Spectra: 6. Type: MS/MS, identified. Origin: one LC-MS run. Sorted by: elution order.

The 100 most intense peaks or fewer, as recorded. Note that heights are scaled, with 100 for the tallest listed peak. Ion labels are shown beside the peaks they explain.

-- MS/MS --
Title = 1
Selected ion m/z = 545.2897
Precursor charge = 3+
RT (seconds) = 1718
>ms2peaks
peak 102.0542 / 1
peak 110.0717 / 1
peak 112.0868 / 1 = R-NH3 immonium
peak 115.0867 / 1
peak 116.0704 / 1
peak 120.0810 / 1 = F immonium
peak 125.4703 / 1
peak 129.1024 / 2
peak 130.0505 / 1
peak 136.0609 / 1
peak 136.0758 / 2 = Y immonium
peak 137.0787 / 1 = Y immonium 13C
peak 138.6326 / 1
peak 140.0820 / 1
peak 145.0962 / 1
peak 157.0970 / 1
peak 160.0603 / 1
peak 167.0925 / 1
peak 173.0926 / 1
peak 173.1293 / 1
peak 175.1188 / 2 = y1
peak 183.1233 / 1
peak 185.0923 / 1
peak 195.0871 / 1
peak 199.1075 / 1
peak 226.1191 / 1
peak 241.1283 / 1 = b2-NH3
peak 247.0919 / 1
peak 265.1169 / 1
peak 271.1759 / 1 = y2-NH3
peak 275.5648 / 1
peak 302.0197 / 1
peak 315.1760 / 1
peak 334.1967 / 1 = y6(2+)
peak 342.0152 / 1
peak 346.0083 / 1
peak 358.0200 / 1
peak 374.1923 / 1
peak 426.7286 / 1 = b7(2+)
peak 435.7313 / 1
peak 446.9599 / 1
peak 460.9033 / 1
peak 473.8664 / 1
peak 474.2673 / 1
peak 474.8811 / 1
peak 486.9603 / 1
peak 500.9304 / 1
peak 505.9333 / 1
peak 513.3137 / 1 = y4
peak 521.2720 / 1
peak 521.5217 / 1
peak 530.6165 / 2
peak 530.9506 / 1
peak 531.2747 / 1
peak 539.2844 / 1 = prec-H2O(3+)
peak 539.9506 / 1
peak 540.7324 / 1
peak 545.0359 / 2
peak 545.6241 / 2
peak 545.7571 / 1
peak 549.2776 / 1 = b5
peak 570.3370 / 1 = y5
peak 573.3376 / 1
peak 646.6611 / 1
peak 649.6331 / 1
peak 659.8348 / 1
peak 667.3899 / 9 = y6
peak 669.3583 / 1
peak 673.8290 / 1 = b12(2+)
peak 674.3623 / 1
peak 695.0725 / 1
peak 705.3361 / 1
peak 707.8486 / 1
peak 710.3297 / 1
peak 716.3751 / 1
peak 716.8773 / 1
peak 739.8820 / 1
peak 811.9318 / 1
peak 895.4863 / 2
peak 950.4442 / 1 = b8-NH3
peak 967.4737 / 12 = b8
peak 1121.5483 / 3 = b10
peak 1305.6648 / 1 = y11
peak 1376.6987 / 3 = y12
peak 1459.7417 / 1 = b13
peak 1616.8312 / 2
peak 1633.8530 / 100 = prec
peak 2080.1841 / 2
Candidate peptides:
- TRAYGFRDPGPQLR (90%)
Modified residues: none
Monoisotopic mass: 1632.8485 Da
Precursor error: -0.7 ppm
Species: Mus musculus

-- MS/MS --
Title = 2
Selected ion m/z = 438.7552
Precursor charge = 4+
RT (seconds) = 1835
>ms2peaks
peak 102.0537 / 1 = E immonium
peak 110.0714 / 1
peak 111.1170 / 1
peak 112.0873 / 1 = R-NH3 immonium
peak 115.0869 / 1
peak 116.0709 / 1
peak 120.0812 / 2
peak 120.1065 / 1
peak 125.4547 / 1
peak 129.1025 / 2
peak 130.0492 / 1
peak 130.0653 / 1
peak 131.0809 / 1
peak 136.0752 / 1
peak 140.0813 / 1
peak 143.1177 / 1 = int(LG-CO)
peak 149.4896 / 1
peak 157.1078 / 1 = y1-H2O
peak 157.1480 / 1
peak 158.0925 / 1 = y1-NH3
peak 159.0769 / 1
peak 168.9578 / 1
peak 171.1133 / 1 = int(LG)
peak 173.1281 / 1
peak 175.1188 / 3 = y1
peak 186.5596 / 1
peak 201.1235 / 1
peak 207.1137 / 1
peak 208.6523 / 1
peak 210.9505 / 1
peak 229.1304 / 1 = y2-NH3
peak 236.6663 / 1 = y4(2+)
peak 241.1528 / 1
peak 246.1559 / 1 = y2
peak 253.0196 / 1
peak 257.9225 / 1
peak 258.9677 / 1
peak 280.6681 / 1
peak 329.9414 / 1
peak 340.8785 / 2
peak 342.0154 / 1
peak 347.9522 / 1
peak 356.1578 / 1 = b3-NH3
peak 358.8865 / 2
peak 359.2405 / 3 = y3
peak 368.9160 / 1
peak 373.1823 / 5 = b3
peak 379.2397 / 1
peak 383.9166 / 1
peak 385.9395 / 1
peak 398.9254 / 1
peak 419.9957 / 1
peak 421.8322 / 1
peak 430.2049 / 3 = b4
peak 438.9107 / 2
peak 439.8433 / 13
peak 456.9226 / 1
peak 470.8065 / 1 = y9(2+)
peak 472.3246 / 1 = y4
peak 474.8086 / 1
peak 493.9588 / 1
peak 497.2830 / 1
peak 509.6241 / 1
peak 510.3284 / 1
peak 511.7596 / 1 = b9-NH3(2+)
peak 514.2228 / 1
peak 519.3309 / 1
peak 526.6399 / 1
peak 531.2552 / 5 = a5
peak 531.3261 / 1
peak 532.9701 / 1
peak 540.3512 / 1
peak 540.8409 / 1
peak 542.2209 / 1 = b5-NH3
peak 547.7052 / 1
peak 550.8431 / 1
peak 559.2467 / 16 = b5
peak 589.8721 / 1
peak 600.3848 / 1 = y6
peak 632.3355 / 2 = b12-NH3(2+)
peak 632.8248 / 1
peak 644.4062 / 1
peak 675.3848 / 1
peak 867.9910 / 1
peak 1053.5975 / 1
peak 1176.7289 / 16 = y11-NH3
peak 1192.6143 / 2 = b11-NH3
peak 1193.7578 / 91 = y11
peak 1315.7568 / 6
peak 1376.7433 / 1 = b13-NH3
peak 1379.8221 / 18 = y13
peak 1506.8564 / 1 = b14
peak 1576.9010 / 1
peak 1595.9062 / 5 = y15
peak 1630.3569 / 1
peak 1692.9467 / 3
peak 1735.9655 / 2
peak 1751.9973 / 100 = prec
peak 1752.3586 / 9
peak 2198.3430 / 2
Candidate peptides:
- RTDGEPRARLGALLAR (99%)
Modified residues: none
Monoisotopic mass: 1750.9914 Da
Precursor error: +0.1 ppm
Species: Mus musculus

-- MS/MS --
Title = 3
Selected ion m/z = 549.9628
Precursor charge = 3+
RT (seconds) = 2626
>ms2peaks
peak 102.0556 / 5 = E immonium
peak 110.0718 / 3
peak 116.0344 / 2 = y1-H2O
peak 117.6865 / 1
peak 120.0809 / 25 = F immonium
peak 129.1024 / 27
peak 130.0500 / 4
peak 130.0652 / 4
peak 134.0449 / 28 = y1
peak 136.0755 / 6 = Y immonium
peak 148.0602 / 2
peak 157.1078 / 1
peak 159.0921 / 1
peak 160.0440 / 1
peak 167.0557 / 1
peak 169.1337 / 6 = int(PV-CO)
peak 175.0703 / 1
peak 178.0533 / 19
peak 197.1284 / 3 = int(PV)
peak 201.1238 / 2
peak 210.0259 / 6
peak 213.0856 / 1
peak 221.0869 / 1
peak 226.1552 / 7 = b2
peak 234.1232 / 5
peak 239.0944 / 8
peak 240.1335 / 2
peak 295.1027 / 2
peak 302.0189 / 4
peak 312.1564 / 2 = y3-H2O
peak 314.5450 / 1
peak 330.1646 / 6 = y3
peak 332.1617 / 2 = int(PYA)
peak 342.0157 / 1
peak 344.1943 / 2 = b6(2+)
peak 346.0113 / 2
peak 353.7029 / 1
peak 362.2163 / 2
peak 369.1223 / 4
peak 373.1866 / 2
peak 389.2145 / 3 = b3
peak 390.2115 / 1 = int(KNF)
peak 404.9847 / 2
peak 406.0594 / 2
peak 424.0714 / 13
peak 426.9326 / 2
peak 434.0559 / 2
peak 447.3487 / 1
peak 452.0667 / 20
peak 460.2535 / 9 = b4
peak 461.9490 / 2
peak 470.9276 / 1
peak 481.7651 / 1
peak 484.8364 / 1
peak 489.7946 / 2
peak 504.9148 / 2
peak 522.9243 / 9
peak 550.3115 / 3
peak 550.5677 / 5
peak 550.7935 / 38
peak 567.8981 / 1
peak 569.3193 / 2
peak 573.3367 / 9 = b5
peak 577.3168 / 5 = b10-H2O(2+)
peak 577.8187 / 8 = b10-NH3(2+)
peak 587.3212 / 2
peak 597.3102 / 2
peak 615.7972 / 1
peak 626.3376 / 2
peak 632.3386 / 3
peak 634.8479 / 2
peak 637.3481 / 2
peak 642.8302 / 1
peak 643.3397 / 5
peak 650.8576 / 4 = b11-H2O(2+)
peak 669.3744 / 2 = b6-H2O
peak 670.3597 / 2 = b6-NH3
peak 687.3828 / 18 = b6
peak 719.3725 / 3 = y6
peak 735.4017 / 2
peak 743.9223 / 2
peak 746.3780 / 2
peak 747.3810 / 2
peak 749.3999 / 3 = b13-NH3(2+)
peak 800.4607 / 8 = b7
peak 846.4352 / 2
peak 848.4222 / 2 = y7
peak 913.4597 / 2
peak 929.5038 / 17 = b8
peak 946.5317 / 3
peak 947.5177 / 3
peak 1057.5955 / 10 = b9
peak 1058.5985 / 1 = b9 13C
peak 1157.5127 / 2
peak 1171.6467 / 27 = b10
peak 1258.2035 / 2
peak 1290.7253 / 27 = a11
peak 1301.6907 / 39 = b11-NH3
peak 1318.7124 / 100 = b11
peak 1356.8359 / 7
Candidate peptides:
- KPYALNLEKNFPVD (99%)
Modified residues: none
Monoisotopic mass: 1646.8668 Da
Precursor error: -0.1 ppm
Species: Mus musculus

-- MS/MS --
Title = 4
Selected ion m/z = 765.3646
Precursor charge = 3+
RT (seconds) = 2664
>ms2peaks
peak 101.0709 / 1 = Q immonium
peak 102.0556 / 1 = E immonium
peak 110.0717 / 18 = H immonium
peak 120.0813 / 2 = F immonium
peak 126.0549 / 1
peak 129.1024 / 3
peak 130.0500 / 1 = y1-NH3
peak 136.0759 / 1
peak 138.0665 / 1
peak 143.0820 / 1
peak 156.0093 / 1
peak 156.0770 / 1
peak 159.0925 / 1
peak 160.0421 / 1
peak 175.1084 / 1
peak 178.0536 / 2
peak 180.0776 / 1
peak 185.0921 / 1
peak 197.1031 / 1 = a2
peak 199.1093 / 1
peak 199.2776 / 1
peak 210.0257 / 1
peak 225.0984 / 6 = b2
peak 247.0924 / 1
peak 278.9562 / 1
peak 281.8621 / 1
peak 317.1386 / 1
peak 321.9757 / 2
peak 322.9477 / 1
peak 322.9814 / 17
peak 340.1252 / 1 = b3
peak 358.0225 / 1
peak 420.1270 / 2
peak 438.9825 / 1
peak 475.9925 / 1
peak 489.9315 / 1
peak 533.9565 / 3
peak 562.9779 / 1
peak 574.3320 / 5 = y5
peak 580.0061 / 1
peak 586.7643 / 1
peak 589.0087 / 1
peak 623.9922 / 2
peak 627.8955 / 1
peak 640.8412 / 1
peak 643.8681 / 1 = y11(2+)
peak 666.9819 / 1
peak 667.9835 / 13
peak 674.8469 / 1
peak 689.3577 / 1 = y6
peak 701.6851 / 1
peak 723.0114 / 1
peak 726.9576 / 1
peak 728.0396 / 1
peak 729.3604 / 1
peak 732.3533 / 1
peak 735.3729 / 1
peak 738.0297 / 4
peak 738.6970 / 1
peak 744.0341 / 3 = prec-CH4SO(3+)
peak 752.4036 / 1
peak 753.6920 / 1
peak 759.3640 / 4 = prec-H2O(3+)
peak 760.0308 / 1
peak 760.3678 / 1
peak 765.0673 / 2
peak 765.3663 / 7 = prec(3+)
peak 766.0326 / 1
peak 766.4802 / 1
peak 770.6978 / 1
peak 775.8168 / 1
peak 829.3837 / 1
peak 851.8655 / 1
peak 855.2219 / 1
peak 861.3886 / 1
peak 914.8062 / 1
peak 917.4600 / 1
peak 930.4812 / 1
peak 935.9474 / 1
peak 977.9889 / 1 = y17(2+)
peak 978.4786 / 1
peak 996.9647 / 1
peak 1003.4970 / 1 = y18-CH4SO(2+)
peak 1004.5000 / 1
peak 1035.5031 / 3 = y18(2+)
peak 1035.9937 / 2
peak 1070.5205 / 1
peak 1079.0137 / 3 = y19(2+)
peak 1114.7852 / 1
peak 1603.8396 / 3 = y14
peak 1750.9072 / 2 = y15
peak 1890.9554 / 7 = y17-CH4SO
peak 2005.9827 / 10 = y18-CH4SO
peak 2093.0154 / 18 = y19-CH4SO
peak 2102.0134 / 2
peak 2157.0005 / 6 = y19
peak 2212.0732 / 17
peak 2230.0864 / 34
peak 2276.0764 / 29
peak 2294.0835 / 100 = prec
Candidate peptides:
- HSDGM[Oxidation]FTSELSRLQDSARLQ (90%)
Modified residues: oxidation on M5
Monoisotopic mass: 2293.0757 Da
Precursor error: -1.6 ppm
Species: Mus musculus

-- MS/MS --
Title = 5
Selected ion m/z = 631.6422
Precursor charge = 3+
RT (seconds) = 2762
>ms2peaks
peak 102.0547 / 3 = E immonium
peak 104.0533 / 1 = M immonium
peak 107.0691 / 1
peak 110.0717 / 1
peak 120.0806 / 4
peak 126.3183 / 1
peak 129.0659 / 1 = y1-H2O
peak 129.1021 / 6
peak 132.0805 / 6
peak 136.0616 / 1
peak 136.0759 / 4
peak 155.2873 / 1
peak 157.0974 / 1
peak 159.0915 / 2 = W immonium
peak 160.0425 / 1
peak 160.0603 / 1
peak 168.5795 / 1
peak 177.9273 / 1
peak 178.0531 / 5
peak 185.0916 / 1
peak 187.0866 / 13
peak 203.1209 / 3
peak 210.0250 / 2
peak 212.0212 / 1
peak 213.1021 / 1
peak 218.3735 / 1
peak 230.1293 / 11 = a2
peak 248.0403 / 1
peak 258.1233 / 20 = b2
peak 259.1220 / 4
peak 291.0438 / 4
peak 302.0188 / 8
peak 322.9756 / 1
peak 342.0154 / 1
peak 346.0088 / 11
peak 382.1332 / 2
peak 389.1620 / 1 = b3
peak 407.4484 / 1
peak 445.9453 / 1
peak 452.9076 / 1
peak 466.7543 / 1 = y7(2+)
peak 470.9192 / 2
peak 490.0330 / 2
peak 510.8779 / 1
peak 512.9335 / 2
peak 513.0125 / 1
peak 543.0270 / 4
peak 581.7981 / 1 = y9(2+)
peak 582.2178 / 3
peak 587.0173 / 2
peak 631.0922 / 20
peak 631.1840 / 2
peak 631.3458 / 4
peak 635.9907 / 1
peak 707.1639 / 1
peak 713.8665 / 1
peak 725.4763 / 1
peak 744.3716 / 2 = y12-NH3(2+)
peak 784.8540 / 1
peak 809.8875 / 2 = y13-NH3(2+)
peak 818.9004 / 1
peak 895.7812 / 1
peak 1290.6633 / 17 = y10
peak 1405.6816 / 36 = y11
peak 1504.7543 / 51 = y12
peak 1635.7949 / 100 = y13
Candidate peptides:
- AWMVDQTELC[Carbamidomethyl]RLRSQ (90%)
Modified residues: carbamidomethylation on C10
Monoisotopic mass: 1891.9033 Da
Precursor error: +0.8 ppm
Species: Mus musculus

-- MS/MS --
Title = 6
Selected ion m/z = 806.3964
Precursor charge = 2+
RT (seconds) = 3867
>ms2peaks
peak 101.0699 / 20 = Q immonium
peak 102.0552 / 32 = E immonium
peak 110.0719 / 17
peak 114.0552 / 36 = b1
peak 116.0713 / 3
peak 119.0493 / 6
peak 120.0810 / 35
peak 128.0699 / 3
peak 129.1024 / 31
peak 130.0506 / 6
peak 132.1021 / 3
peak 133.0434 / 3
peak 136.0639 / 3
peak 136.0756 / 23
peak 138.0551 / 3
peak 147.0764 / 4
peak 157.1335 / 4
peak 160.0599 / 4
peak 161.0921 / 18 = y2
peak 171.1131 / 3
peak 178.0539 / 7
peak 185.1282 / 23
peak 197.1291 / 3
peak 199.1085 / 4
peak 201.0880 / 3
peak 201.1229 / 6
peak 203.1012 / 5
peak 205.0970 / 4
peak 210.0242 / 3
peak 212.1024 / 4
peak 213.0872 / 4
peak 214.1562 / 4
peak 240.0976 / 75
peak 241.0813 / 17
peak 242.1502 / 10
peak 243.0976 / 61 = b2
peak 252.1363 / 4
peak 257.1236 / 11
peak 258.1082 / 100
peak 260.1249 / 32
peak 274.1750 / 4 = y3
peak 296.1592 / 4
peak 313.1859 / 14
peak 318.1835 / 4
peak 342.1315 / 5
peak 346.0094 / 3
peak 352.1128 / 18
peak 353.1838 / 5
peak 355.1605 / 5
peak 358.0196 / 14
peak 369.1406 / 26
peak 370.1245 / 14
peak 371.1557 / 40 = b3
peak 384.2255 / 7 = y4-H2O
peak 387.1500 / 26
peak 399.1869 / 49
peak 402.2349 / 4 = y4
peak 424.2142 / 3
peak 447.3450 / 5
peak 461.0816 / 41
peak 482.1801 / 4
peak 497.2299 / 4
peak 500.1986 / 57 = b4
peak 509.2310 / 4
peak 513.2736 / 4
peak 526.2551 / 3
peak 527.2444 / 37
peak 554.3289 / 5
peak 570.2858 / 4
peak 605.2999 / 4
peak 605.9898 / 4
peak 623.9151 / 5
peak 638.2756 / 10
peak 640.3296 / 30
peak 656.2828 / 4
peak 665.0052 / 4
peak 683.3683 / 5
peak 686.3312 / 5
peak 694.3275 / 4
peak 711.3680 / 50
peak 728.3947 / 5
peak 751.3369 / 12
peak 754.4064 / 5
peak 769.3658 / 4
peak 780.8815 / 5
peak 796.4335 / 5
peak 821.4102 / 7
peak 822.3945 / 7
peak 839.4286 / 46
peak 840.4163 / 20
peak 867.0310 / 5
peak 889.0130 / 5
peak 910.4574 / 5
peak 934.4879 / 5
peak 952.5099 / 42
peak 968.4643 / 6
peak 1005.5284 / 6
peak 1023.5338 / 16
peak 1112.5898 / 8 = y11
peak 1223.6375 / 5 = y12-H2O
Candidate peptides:
- [Acetyl]-AEQEPTAEQLAQIAA (99%)
Modified residues: acetylation on the N-terminus
Monoisotopic mass: 1610.7788 Da
Precursor error: -0.3 ppm
Species: Mus musculus

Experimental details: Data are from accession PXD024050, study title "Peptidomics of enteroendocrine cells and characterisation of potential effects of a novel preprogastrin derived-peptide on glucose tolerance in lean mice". The biological material was derived from Mus musculus. Protease: none. Measured on Q Exactive.